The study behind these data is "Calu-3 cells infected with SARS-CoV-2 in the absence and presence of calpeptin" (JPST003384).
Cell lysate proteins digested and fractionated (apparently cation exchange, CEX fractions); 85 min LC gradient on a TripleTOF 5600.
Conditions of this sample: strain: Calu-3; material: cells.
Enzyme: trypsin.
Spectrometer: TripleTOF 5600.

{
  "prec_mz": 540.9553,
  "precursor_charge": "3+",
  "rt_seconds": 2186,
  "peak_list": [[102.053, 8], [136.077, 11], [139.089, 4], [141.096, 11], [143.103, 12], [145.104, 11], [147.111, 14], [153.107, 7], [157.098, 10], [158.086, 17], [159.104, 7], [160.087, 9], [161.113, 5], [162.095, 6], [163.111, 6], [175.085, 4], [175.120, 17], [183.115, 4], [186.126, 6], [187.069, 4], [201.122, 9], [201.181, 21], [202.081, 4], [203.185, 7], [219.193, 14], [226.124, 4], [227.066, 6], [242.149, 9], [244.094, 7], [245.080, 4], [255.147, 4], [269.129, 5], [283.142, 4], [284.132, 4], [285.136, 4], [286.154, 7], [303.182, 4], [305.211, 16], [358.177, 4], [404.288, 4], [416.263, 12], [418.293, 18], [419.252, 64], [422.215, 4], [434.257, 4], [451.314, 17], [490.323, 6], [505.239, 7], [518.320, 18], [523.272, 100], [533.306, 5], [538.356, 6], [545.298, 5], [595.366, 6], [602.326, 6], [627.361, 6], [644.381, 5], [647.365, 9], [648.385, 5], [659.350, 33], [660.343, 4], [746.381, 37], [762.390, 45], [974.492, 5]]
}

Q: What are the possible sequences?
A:
  [+304.2054]-NVEDLSGGELQR | 99%

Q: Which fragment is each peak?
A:
175.120: y(1)
202.081: int SGG
244.094: int GGE
286.154: y(2)-NH3
303.182: y(2)
305.211: tag ion
416.263: y(3)
419.252: b(1)
490.323: a(2)
518.320: b(2)
545.298: y(4)
602.326: y(5)
647.365: b(3)
659.350: y(6)
746.381: y(7)
762.390: b(4)
974.492: y(9)

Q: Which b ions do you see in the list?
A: b1, b2, b3 and b4.

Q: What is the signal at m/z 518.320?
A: Ion b(2) is the peak at m/z 518.320: the first 2 residues (NV), charge 1+.

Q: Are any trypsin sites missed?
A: Missed sites: 0.